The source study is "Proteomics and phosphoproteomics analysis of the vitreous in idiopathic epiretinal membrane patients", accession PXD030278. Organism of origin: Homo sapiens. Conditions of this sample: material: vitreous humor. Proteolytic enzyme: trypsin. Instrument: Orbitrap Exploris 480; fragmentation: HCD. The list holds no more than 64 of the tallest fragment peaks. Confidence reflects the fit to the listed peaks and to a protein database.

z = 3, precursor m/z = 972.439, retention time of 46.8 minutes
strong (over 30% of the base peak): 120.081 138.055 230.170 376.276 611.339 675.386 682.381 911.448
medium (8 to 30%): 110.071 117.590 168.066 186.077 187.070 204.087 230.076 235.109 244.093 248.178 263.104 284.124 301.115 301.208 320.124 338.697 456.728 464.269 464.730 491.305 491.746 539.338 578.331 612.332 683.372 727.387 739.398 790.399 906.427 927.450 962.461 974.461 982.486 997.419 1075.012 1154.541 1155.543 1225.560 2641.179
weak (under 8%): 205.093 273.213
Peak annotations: y(1) +K(tmt) 376.276, y(2) +D 491.305, y(3) +S 578.331, y(4) +P 675.386, y(7) +GDD 962.461, b(1) +(tmt)-A 301.208, b(2) +Y 464.269, b(3) +F 611.339, b(4) +A 682.381, b(5) +G 739.398, b(7) +GD 911.448, b(8) +A 982.486, b(10) +GD 1154.541, b(11) +A 1225.560, a(1) 273.213, internal-DA 187.070, internal-GGD 230.076, internal-FD-CO 235.109, internal-GDA 244.093, internal-FD 263.104, internal-AGGD 301.115, internal-FDG 320.124, Imm-F 120.081, cleaved tag 230.170, b(10) M+1 1155.543
Match: (tmt)-AYFAGGDAGDAFDGFDFGDDPSDK(tmt)
Confidence: secure, 99%
Alternatives: nothing close
Modified residues: a TMT 6/10/11-plex tag on the N-terminus and a TMT 6/10/11-plex tag on K24 | Theoretical neutral mass: 2914.2975 Da | Intensity explained: 67% | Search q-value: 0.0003 | Specificity: one end was not made by the enzyme